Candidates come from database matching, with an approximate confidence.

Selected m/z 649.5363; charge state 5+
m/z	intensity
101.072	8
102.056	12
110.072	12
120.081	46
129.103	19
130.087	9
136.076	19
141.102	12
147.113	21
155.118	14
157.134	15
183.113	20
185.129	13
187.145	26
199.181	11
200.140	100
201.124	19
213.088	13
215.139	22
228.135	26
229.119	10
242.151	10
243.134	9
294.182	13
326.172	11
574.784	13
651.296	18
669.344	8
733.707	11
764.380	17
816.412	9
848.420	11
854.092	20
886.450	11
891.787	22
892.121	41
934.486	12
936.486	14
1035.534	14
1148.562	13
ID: NIETIINTFHQYSVKLGHPDTLNQGEFK, highly likely
Mods: none
Molecular formula: C146H223N39O45
Monoisotopic mass: 3242.6360 Da
Mass error: +2.8 ppm
Explained intensity: 67%
Bond coverage: 7 of 27
Protein: Protein S100-A9 (S100A9, P06702)
Protein's organism: Homo sapiens
Observed mass: 3242.645 Da
Stretches of unproven order: N1-I2, E3-I5, N7-H18, P19-D20, T21-E26
Annotation: [(101.07, "imm. Q"), (102.06, "imm. E"), (110.07, "imm. H"), (120.08, "imm. F"), (129.10, "y1-H2O"), (130.09, "y1-NH3"), (136.08, "imm. Y"), (147.11, "y1"), (187.15, "internal-TI-CO"), (200.14, "a2"), (213.09, "internal-PD"), (215.14, "internal-TI"), (228.14, "b2"), (243.13, "internal-IE"), (294.18, "y2"), (574.78, "y10(2+)"), (854.09, "y22(3+)"), (886.45, "b15-NH3(2+)"), (891.79, "y23(3+)"), (892.12, "y23(3+) iso1"), (936.49, "y8"), (1148.56, "y10")]

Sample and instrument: This one is from Homo sapiens. Sample details: material: saliva; clinical group: healthy; fraction: 2. The peptides come from proteins digested with trypsin. Ions fragmented via HCD.